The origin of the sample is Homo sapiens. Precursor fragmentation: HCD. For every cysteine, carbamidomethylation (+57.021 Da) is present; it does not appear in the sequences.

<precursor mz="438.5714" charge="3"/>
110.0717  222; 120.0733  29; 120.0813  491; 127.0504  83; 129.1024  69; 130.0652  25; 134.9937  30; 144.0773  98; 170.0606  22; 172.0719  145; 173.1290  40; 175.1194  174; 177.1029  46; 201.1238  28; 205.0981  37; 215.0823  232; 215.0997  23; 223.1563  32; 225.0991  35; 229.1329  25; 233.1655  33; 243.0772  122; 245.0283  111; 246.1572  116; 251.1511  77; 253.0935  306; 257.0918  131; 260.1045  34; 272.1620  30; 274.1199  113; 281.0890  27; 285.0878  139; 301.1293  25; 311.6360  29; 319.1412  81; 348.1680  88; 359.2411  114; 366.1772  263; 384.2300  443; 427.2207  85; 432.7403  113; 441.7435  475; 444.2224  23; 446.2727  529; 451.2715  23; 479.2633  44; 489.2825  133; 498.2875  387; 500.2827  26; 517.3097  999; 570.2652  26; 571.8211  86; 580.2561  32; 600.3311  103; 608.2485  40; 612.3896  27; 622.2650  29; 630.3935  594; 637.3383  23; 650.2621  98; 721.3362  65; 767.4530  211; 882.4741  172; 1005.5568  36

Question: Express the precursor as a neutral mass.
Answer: 1312.692 Da, obtained as 3 × (m/z − 1.00728).

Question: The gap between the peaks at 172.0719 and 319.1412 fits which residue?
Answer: A gap of 147.0693 fits phenylalanine (F), residue mass 147.0684.

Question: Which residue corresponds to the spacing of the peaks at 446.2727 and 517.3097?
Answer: The distance between the peaks is 71.0370, which fits the residue mass of alanine (A), 71.0371.

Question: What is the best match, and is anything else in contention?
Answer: NGFIDHLASLAR
Estimated confidence: high, 99%

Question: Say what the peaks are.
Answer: 110.0717 immonium H, 120.0813 immonium F, 144.0773 a2, 172.0719 b2, 173.1290 internal SL-CO, 175.1194 y1, 177.1029 internal GF-CO, 201.1238 internal SL, 205.0981 internal GF, 223.1563 internal HL-CO, 225.0991 internal DH-CO, 229.1329 y2-NH3, 246.1572 y2, 251.1511 internal HL, 253.0935 internal DH, 272.1620 internal LAS, 301.1293 b3-H2O, 319.1412 b3, 359.2411 y3, 366.1772 internal IDH, 384.2300 y7(2+), 432.7403 y8-H2O(2+), 441.7435 y8(2+), 446.2727 y4, 479.2633 internal IDHL, 489.2825 y9-H2O(2+), 498.2875 y9(2+), 500.2827 y5-NH3, 517.3097 y5, 571.8211 y10(2+), 600.3311 y11(2+), 612.3896 y6-H2O, 630.3935 y6, 767.4530 y7, 882.4741 y8